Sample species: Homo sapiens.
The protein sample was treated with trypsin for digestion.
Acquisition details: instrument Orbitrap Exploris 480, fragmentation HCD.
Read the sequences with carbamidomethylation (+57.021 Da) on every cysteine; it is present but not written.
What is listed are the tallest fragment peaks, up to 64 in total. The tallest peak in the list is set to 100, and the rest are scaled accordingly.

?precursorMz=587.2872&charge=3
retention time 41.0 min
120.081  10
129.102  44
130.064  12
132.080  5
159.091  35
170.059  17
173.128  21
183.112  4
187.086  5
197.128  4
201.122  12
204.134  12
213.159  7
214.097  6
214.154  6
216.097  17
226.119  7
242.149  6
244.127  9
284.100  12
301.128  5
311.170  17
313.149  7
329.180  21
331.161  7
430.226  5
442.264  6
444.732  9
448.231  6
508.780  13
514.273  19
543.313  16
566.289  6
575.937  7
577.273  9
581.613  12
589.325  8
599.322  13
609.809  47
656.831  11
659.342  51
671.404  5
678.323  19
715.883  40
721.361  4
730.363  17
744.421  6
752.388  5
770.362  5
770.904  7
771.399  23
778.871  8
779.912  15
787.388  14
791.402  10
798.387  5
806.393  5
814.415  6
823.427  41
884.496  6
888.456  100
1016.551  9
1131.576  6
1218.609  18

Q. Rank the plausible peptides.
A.
  WNFDFQNHKPLEGK	99%

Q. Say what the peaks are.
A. 120.081 = Imm-F; 129.102 = y1-H2O+; 159.091 = Imm-W; 204.134 = y2+; 284.100 = b2-NH3+; 301.128 = b2+; 543.313 = y5+; 581.613 = p-NH3+++; 599.322 = y10++; 656.831 = y11++; 671.404 = y6+; 721.361 = y12-H2O++; 730.363 = y12++; 770.362 = b12-NH3++; 778.871 = b12++; 787.388 = y13++

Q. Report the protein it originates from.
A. Cyclin-dependent kinase inhibitor 1B (CDKN1B, P46527), residues 60 to 73.

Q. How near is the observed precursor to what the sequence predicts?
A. The error is -4.6 ppm, given a calculated m/z of 587.2899.